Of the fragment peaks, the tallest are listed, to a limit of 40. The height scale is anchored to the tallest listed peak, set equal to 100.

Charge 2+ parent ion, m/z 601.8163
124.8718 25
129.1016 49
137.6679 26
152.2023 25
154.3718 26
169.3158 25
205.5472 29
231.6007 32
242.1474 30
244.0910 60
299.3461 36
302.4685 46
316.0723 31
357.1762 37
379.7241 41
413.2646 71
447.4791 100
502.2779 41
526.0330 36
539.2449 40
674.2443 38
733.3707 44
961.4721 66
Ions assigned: 733.3707 is y7, 961.4721 is y9, 242.1474 is b2, 357.1762 is b3, 129.1016 is y1-H2O
Likeliest peptide: LQDISSTPDVK
Chance of being right: 90%
Competing matches: none close
Chemical formula: C51H87N13O20
Precursor error: -0.8 ppm
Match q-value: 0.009

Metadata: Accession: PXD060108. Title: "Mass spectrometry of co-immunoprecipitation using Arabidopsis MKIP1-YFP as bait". The sample was prepared from Arabidopsis thaliana. Protein cleavage by trypsin. The measurements were made on Q Exactive. Fragment peaks have been charge-reduced to 1+ wherever their charge could be determined.